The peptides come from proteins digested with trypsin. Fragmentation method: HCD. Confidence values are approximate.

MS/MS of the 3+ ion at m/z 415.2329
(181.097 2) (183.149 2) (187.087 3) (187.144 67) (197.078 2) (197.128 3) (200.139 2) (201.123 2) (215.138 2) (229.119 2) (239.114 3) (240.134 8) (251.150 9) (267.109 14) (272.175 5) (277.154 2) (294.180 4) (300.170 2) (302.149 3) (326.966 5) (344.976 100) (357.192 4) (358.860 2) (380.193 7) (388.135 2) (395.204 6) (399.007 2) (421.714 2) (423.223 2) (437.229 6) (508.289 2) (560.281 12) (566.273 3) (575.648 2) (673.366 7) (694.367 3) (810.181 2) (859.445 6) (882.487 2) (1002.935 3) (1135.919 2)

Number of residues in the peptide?
Residue count: 10.

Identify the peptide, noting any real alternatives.
  TIGIWLHEKF, probability 99%

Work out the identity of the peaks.
- a2, 187.144
- b2-H2O, 197.128
- b2, 215.138
- y2-NH3, 277.154
- y2, 294.180
- internal GIW, 357.192
- internal LHE, 380.193
- internal HEK, 395.204
- y6-NH3 2+, 421.714
- y3, 423.223
- internal WLH, 437.229
- internal LHEK, 508.289
- y4, 560.281
- internal WLHE, 566.273
- y5, 673.366
- y6, 859.445

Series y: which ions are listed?
y2, y3, y4, y5 and y6.